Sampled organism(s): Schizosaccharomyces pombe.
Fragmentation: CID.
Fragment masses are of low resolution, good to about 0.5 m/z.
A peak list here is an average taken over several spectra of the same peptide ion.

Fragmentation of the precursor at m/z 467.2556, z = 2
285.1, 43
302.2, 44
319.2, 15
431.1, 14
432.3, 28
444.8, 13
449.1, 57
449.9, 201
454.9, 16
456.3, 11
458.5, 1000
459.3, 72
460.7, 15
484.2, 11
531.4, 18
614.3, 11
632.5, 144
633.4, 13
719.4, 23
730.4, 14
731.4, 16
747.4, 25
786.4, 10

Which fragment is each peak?
319.2 y_3; 432.3 y_4; 632.5 y_6; 747.4 y_7; 285.1 b_2-NH3; 458.5 parent-H2O++; 633.4 y_6 M+1

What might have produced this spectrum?
WDTVIATK (99%)

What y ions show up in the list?
y3, y4, y6 and y7.

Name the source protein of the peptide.
Nicotinamidase (pnc1, Q9USS0), residues 45 to 52.

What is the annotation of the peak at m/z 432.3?
The peak at m/z 432.3 belongs to y_4, i.e. the last 4 residues (IATK), charge 1+.

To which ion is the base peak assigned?
The ion parent-H2O++ accounts for m/z 458.5: the whole peptide after loss of water.